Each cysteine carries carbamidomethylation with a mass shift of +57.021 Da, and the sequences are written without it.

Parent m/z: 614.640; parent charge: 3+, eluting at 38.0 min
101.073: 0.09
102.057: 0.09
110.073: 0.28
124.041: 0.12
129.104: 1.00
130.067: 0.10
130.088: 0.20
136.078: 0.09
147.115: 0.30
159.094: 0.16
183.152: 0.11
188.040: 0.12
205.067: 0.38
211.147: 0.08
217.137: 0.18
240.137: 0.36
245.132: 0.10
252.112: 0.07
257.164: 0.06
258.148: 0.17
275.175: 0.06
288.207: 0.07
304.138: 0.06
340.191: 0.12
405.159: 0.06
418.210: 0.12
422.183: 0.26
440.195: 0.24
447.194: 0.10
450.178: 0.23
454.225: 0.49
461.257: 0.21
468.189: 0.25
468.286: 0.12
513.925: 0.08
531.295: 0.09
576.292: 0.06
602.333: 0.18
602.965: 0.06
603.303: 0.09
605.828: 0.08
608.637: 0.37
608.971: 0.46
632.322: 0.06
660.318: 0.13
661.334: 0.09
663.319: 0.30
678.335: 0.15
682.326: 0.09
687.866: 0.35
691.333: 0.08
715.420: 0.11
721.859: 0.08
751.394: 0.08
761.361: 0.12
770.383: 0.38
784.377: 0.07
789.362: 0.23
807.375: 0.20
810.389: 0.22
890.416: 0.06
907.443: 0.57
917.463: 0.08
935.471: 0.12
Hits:
  ESNHPIEKPFSDWQK, 99%
Modified residues: none
Calculated monoisotopic mass: 1840.8744 Da
Protein match: DNA-directed RNA polymerase subunit beta' (rpoC, A0AAW9JXY1)
Protein positions: 547-561
Species: Carnobacterium maltaromaticum
Observed mass: 1840.898 Da
Stretches of unproven order: E1-H4, P5-I6, S11-D12
Annotation: 101.073 = imm. Q, 102.057 = a1, 110.073 = imm. H, 129.104 = y1-H2O, 130.088 = y1-NH3, 147.115 = y1, 159.094 = imm. W, 183.152 = int PI-CO, 211.147 = int PI, 217.137 = int PF-CO, 245.132 = int PF, 252.112 = int NH, 257.164 = y2-H2O, 258.148 = y2-NH3, 275.175 = y2, 340.191 = int PIE, 440.195 = a4, 447.194 = int PFSD, 450.178 = b4-H2O, 454.225 = y7^2, 461.257 = y3, 468.189 = b4, 468.286 = int PIEK, 608.637 = parent-H2O^3, 608.971 = parent-NH3^3, 660.318 = b6-H2O, 663.319 = y5, 678.335 = b6, 682.326 = b12-H2O^2, 687.866 = y11^2, 691.333 = b12^2, 784.377 = b13^2, 789.362 = b7-H2O, 807.375 = b7, 810.389 = y6, 890.416 = y7-NH3, 907.443 = y7, 917.463 = b8-H2O, 935.471 = b8

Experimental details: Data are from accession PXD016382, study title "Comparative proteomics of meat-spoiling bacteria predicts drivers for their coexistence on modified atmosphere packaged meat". The sample was digested using trypsin. These are HCD spectra acquired on Q Exactive HF-X.